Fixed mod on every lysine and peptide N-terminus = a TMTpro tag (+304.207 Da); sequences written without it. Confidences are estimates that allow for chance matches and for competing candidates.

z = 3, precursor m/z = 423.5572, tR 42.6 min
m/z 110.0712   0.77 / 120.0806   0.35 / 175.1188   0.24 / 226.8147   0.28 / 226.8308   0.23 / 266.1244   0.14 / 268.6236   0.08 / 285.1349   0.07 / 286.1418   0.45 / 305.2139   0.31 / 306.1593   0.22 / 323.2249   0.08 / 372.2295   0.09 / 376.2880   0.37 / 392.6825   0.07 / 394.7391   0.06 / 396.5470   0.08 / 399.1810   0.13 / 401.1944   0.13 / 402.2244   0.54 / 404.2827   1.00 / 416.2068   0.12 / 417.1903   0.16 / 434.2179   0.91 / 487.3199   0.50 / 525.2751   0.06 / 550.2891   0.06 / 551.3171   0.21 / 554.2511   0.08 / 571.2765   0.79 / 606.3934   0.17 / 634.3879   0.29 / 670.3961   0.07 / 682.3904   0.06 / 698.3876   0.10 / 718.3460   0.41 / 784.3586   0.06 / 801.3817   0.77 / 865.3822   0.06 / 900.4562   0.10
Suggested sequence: VM(+15.99)FHQMR - 0.99
PTMs: oxidation on M2 | Elemental formula: C49[13C]7H90N14[15N]2O13S2 | Calculated monoisotopic mass: 1267.6490 Da | Intensity explained: 84% | Bonds covered: 6 of 6
Ion assignments: 404.28 is b1; 434.22 is y3; 571.28 is y4; 801.38 is y6-CH4SO; 110.07 is imm(H); 402.22 is parent-CH4SO^3; 487.32 is b2-CH4SO; 286.14 is y4^2; 718.35 is y5; 376.29 is a1; 120.08 is imm(F); 305.21 is tag ion; 634.39 is b3-CH4SO; 175.12 is y1; 306.16 is y2; 551.32 is b2; 417.19 is y3-NH3; 266.12 is internal HQ; 416.21 is y3-H2O; 698.39 is b3; 554.25 is y4-NH3; 285.13 is internal FH; 670.40 is a3; 865.38 is y6

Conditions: The digest was prepared with trypsin. The mass spectrometer used for acquisition was Orbitrap Fusion Lumos.